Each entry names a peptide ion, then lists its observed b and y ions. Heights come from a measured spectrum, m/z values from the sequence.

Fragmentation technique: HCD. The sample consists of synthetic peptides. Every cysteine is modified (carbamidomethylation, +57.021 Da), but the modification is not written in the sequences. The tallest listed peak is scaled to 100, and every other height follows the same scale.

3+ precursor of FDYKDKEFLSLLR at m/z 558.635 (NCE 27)
    175.119 : 8 <y1>
    244.663 : 1 <y4(2+)>
    263.103 : 39 <b2>
    288.203 : 8 <y2>
    301.205 : 4 <y5(2+)>
    374.739 : 4 <y6(2+)>
    399.195 : 3 <b6(2+)>
    401.287 : 14 <y3>
    426.166 : 3 <b3>
    463.716 : 16 <b7(2+)>
    488.319 : 100 <y4>
    503.308 : 4 <y8(2+)>
    537.251 : 20 <b8(2+)>
    554.261 : 1 <b4>
    560.822 : 14 <y9(2+)>
    593.793 : 17 <b9(2+)>
    601.403 : 44 <y5>
    624.869 : 26 <y10(2+)>
    637.309 : 3 <b10(2+)>
    669.288 : 5 <b5>
    693.851 : 2 <b11(2+)>
    706.401 : 72 <y11(2+)>
    748.472 : 26 <y6>
    763.914 : 43 <y12(2+)>
    797.383 : 6 <b6>
    877.514 : 8 <y7>
    926.425 : 13 <b7>
    1005.609 : 2 <y8>
    1073.494 : 4 <b8>
    1120.636 : 4 <y9>

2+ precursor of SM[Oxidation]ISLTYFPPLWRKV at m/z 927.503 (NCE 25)
    235.075 : 49 <b2>
    246.181 : 3 <y2>
    348.159 : 32 <b3>
    402.282 : 13 <y3>
    435.191 : 26 <b4>
    548.275 : 12 <b5>
    588.362 : 16 <y4>
    649.323 : 22 <b6>
    653.869 : 5 <y10(2+)>
    710.411 : 5 <y11(2+)>
    753.927 : 21 <y12(2+)>
    798.498 : 20 <y6>
    804.916 : 5 <b13(2+)>
    810.469 : 30 <y13(2+)>
    812.386 : 16 <b7>
    868.963 : 4 <b14(2+)>
    883.987 : 5 <y14(2+)>
    959.454 : 29 <b8>
    1042.620 : 100 <y8>
    1205.683 : 65 <y9>
    1306.731 : 67 <y10>
    1419.815 : 17 <y11>
    1506.847 : 25 <y12>
    1619.931 : 6 <y13>

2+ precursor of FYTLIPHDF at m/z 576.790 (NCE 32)
    166.086 : 2 <y1>
    281.113 : 2 <y2>
    311.139 : 16 <b2>
    412.187 : 8 <b3>
    418.172 : 23 <y3>
    494.250 : 6 <b8(2+)>
    515.225 : 100 <y4>
    525.271 : 1 <b4>
    628.309 : 12 <y5>
    741.393 : 5 <y6>
    842.441 : 12 <y7>
    987.493 : 1 <b8>
    1005.504 : 2 <y8>

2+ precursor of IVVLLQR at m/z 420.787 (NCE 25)
    175.119 : 2 <y1>
    213.160 : 40 <b2>
    265.176 : 1 <y4(2+)>
    303.178 : 3 <y2>
    312.228 : 7 <b3>
    314.711 : 3 <y5(2+)>
    364.245 : 1 <y6(2+)>
    416.262 : 15 <y3>
    425.312 : 1 <b4>
    529.346 : 26 <y4>
    538.396 : 1 <b5>
    628.414 : 100 <y5>
    727.482 : 11 <y6>

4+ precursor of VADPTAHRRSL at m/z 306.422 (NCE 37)
    110.071 : 79 <imm. H>
    132.102 : 7 <y1>
    171.113 : 100 <b2>
    219.134 : 6 <y2>
    286.140 : 46 <b3>
    334.701 : 20 <y5(2+)>
    370.220 : 73 <y6(2+)>
    375.235 : 24 <y3>
    420.744 : 96 <y7(2+)>
    469.270 : 67 <y8(2+)>
    546.289 : 6 <b10(2+)>
    739.432 : 5 <y6>
    840.480 : 7 <y7>